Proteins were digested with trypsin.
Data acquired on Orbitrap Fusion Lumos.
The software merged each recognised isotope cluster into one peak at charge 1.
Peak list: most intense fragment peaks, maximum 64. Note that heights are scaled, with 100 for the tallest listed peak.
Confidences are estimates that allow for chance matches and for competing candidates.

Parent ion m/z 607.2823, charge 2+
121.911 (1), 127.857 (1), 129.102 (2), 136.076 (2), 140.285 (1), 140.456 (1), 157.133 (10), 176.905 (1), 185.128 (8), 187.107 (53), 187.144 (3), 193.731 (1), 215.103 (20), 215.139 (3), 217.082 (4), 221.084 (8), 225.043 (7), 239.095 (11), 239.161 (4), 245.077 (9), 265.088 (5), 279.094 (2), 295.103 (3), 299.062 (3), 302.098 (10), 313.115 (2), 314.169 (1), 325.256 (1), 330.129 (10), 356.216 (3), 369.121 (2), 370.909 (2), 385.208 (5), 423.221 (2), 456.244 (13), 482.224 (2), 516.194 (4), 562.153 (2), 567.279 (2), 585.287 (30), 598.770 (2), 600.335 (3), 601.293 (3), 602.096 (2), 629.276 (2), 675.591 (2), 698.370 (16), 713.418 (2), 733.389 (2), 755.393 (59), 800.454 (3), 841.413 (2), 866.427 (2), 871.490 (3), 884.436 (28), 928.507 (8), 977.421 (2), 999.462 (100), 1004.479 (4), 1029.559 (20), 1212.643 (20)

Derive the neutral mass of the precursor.
It is 1212.550 Da, since (m/z − 1.00728) × 2 gives that value.

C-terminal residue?
R, that is, arginine.

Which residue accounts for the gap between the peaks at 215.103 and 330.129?
A gap of 115.026 fits aspartate (D), residue mass 115.027.

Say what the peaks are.
mz,ion
185.128,y1 +R(+10.01)
314.169,y2 +E
385.208,y3 +A
456.244,y4 +A
585.287,y5 +E
698.370,y6 +L
755.393,y7 +G
884.436,y8 +E
999.462,y9 +D
215.103,b2 +DV
330.129,b3 +D
516.194,b5 +EG
629.276,b6 +L
567.279,y5-H2O
866.427,y8-H2O
187.107,a2
598.770,prec-NH3++
217.082,int. DE-CO
245.077,int. DE
302.098,int. DEG

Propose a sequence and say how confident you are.
1. DVDEGLEAAER(+10.01) | almost certain, 99%

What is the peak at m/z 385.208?
mz=385.208; ion=y3; description=the last 3 residues (AER), charge 1+

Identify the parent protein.
Acetyl-CoA carboxylase 2 (ACACB, O00763), residues 436 to 446.

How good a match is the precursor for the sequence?
Calculation gives m/z 607.2822, hence an error of +0.2 ppm.